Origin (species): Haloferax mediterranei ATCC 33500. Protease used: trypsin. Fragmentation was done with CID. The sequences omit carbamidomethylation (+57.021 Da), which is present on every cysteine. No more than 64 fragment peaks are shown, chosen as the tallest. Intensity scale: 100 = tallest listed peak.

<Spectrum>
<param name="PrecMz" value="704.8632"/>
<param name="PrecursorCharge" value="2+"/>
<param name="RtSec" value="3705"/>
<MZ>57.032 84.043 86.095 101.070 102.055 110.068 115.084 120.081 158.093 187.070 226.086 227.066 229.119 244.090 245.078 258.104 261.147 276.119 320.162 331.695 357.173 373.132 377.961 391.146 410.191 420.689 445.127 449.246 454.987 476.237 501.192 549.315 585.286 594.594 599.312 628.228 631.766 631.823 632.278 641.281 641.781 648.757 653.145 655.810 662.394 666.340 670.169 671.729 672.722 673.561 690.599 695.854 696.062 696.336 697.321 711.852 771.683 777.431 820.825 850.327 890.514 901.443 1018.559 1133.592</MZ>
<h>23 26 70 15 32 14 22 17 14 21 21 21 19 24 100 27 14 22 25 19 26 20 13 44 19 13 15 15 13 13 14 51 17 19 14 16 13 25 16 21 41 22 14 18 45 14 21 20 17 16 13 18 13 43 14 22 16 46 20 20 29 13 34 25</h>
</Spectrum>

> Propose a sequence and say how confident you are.
  HVQAILDLQDEGA (0.99)

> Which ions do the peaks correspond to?
y_3 (276.12) | y_4 (391.15) | y_6 (632.28) | b_5 (549.32) | b_6 (662.39) | b_7 (777.43) | b_8 (890.51) | b_9 (1018.56) | b_10 (1133.59) | b_11^2 (631.82) | y_3-H2O (258.10) | y_4-H2O (373.13) | y_5-H2O (501.19) | p-H2O^2 (695.85) | p-NH3^2 (696.34) | immonium E-H2O (84.04) | immonium L/I (86.10) | immonium Q (101.07) | immonium E (102.06)

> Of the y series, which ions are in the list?
y3, y4 and y6.

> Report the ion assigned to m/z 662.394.
That peak, m/z 662.394, is b_6: the first 6 residues (HVQAIL), charge 1+.

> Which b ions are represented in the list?
b5, b6, b7, b8, b9, b10 and b11.

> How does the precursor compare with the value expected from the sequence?
The calculated m/z equals 704.8570; accordingly, the error equals +8.8 ppm.